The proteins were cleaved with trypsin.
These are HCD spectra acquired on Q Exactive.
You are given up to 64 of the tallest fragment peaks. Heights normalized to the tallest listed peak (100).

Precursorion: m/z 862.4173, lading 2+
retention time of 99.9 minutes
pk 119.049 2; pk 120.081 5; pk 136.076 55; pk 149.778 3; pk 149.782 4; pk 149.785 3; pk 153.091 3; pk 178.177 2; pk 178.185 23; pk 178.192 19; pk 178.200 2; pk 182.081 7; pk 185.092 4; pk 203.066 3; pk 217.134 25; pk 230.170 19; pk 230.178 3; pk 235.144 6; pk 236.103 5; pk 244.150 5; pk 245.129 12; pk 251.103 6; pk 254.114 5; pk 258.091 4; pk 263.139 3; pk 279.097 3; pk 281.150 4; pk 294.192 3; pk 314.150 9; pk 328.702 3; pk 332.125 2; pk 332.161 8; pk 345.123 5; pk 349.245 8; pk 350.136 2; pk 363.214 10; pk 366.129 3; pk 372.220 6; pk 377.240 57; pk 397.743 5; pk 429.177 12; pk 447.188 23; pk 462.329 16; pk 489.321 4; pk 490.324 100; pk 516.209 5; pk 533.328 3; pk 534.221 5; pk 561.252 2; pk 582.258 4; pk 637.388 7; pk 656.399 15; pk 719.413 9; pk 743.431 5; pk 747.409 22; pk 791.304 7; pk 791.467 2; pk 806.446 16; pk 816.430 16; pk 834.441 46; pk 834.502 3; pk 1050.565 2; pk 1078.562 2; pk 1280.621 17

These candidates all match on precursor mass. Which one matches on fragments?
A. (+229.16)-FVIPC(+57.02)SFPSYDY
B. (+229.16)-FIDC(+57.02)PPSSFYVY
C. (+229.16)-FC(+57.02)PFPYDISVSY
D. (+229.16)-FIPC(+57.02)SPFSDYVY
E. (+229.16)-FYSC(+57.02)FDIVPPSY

Answer: D

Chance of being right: 99%
Annotated peaks: Imm-F at 120.081; Imm-Y at 136.076; y1 at 182.081; int SP at 185.092; int SD at 203.066; int PF-CO at 217.134; whole tag at 230.170; int PF at 245.129; int DY-CO at 251.103; int PC(+57.02) at 258.091; y2-H2O at 263.139; int DY at 279.097; y2 at 281.150; int SPF-H2O at 314.150; int FSD-H2O at 332.125; int SPF at 332.161; int PC(+57.02)S at 345.123; a1 at 349.245; int FSD at 350.136; int SDY at 366.129; b1 at 377.240; int PFSD at 447.188; a2 at 462.329; b2 at 490.324; a4 at 719.413; b4 at 747.409; a5 at 806.446; b5-H2O at 816.430; b5 at 834.441; a7 at 1050.565; b7 at 1078.562; b9 at 1280.621